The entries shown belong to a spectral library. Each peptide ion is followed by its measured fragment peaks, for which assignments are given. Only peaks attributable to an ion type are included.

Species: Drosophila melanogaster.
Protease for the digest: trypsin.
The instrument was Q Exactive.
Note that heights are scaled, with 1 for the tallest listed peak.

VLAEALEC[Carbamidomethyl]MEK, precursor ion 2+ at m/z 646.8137
-----
102.06; 0.05 "imm E"
129.10; 0.08 "y1-H2O"
130.09; 0.03 "y1-NH3"
133.04; 0.02 "imm C(cam)"
147.11; 0.06 "y1"
157.13; 0.05 "internal LA-CO"
173.09; 0.07 "internal AE-CO"
185.13; 0.06 "internal LA"
185.16; 0.69 "a2"
201.09; 0.11 "internal AE"
213.16; 0.42 "b2"
243.13; 0.02 "internal LE"
258.14; 0.03 "y2-H2O"
272.12; 0.07 "internal AEA"
276.16; 0.03 "y2"
284.20; 0.07 "b3"
290.08; 0.02 "internal EC[Carbamidomethyl]"
292.08; 0.01 "internal C[Carbamidomethyl]M"
314.17; 0.05 "internal LAE"
385.21; 0.04 "internal LAEA"
403.17; 0.03 "internal LEC[Carbamidomethyl]"
407.20; 0.04 "y3"
413.24; 0.02 "b4"
474.20; 0.02 "internal ALEC[Carbamidomethyl]"
567.23; 0.18 "y4"
678.26; 0.03 "y5-H2O"
696.27; 0.18 "y5"
809.35; 0.29 "y6"
880.39; 0.41 "y7"
991.42; 0.04 "y8-H2O"
1009.43; 0.27 "y8"
1080.47; 1.00 "y9"
1193.56; 0.06 "y10"
-----
Match probability: 99%

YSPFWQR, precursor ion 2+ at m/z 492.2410
-----
120.08; 0.14 "imm F"
136.08; 0.36 "imm Y"
159.09; 0.01 "imm W"
175.12; 0.07 "y1"
217.13; 0.12 "internal PF-CO"
223.11; 0.17 "a2"
245.13; 0.06 "internal PF"
251.10; 0.05 "b2"
286.15; 0.01 "y2-NH3"
303.17; 0.02 "y2"
489.26; 0.30 "y3"
636.32; 0.31 "y4"
733.38; 1.00 "y5"
-----
Match probability: 99%

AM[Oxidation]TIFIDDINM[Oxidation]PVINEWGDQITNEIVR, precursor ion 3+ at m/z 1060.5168
-----
159.09; 0.16 "imm W"
169.13; 0.20 "internal PV-CO"
175.12; 0.20 "y1"
187.14; 0.09 "internal TI-CO"
197.13; 0.13 "internal PV"
215.14; 0.11 "internal TI"
219.08; 0.17 "b2"
244.09; 0.10 "internal NE"
262.09; 0.08 "internal NM[Oxidation]"
274.19; 0.17 "y2"
302.12; 0.19 "b3-H2O"
320.13; 0.20 "b3"
357.17; 0.07 "internal INE"
387.27; 0.10 "y3"
415.20; 0.18 "b4-H2O"
433.21; 0.11 "b4"
458.20; 0.04 "internal NM[Oxidation]PV"
516.31; 0.05 "y4"
553.30; 0.11 "internal PVINE"
562.27; 0.16 "b5-H2O"
580.28; 0.07 "b5"
630.36; 0.19 "y5"
665.84; 0.07 "y11^2"
675.35; 0.05 "b6-H2O"
693.37; 0.05 "b6"
731.40; 0.70 "y6"
844.49; 0.26 "y7"
905.40; 0.05 "b8-H2O"
923.41; 0.05 "b8"
941.98; 0.14 "y16^2"
955.51; 0.04 "y8-NH3"
972.54; 0.24 "y8"
1087.56; 0.11 "y9"
1144.59; 1.00 "y10"
1297.57; 0.10 "b11"
1330.68; 0.29 "y11"
1459.70; 0.07 "y12"
1573.74; 0.15 "y13"
1574.73; 0.16 "y13+i"
1686.85; 0.05 "y14"
-----
Match probability: 99%